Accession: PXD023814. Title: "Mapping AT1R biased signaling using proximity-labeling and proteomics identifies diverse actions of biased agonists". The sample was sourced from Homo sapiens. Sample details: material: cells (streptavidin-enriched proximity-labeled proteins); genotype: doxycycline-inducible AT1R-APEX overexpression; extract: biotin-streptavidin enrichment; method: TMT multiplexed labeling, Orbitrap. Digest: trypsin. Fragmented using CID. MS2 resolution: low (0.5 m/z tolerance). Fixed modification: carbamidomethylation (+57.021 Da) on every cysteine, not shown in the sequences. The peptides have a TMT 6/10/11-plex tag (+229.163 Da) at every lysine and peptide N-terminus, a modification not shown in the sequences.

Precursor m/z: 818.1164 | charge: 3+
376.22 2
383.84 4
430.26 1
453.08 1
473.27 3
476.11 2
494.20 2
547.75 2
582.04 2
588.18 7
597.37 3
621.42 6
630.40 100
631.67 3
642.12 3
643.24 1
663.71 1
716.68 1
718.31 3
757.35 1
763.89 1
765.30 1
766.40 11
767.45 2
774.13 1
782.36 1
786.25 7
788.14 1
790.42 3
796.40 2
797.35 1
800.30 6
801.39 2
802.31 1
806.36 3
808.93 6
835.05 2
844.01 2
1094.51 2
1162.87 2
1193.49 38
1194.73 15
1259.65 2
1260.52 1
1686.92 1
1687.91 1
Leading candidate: EGPEPPEEVPPPTTPPVPK
Probability: 90%
Formula: C107[13C]8H180N22[15N]2O34
Precursor error: -1.2 ppm
Explained intensity: 73%
Bonds covered: 7 of 18
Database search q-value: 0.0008
Precursor neutral mass: 2451.327 Da
Order not fixed by the main ion series: E1-E4, E7-V9, P11-T14, P15-V17
Peak assignments: 376.22 (y1) | 473.27 (y2) | 766.40 (y5) | 383.84 (y5^2+) | 582.04 (y9^2+) | 1259.65 (y10) | 630.40 (y10^2+) | 808.93 (y13^2+) | 642.12 (b4) | 1193.49 (b9) | 597.37 (b9^2+) | 621.42 (y10-H2O^2+) | 588.18 (b9-H2O^2+) | 835.05 (b14-H2O^2+) | 643.24 (b4 13C) | 767.45 (y5 13C) | 1260.52 (y10 13C)